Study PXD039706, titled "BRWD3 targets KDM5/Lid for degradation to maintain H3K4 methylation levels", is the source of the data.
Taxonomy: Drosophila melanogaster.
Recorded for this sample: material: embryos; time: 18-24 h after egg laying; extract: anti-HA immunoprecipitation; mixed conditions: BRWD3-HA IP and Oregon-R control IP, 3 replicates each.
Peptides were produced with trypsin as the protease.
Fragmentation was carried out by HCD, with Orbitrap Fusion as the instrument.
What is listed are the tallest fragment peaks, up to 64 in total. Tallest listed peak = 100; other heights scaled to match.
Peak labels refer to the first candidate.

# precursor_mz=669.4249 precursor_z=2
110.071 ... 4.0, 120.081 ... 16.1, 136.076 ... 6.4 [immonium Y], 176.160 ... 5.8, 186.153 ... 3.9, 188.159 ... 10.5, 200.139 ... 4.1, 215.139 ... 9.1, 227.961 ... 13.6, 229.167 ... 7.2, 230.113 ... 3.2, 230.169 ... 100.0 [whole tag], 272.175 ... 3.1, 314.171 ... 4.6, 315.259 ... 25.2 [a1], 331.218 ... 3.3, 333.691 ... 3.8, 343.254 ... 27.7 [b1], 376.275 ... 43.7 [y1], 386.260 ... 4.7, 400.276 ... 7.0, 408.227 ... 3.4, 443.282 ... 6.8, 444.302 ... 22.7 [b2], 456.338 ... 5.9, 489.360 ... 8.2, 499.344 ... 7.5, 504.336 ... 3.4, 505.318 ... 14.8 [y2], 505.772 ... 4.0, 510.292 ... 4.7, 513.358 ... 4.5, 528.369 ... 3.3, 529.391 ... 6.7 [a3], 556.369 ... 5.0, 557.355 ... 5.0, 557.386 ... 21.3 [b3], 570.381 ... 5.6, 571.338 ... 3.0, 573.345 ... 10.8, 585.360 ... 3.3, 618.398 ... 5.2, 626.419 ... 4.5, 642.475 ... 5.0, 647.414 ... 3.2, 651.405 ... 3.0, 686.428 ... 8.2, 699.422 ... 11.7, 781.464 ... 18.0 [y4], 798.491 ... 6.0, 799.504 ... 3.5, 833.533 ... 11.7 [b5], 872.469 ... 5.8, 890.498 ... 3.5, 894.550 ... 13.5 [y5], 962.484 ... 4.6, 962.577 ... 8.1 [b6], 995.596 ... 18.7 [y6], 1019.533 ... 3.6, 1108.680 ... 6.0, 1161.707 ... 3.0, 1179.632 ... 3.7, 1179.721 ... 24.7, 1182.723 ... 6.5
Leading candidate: [+229.1629]-ITLLYEK[+229.1629]
ID confidence: good, 90%
Elemental formula: C58[13C]8H110N10[15N]2O16; Calculated mass: 1336.8372 Da; Precursor mass error: -1.4 ppm; Matched intensity: 53%; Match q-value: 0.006; Protein match: Lethal (3) 80Fj, isoform A (l(3)80Fj, Q7PLL6); Protein positions: 833-839; Taxon: Drosophila melanogaster